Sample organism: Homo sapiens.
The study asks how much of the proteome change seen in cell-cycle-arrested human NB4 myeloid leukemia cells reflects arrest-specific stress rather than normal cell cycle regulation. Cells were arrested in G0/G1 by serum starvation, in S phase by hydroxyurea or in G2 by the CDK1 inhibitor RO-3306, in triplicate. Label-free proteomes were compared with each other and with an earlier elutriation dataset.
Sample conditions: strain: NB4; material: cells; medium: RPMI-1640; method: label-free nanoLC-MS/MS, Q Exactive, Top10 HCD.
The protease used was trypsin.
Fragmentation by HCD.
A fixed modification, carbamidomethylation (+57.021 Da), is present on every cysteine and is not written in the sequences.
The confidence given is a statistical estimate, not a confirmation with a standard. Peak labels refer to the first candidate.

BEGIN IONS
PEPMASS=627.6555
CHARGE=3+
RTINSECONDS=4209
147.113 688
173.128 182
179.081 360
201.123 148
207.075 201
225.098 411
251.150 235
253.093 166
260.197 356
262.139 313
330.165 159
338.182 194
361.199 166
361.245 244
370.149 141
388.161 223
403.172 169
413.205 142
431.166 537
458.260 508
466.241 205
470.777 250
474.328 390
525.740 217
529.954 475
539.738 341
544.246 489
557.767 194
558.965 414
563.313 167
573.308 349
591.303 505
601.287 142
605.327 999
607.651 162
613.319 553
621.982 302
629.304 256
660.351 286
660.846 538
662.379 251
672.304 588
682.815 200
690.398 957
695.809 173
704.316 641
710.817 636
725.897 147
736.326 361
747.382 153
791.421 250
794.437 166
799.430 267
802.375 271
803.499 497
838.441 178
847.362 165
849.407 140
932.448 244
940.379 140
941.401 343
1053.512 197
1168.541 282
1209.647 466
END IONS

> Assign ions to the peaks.
* 147.113 = y(1)
* 179.081 = a(1)
* 207.075 = b(1)
* 225.098 = int. SH
* 251.150 = int. HL
* 253.093 = int. DH
* 260.197 = y(2)
* 330.165 = int. LTD
* 338.182 = int. SHL
* 361.245 = y(3)
* 403.172 = a(3)
* 431.166 = b(3)
* 466.241 = int. SHLQ
* 470.777 = y(8)^2
* 474.328 = y(4)
* 529.954 = y(14)^3
* 539.738 = b(9)^2
* 544.246 = b(4)
* 558.965 = y(15)^3
* 605.327 = y(11)^2
* 621.982 = parent-NH3^3
* 660.351 = y(12)-H2O^2
* 660.846 = y(12)-NH3^2
* 672.304 = b(5)
* 690.398 = y(6)
* 695.809 = b(12)-NH3^2
* 704.316 = b(12)^2
* 725.897 = y(13)^2
* 802.375 = b(14)-H2O^2
* 941.401 = b(8)
* 1209.647 = y(11)

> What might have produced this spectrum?
[+43.0058]-YSHLQPGDHLTDITLK, 0.99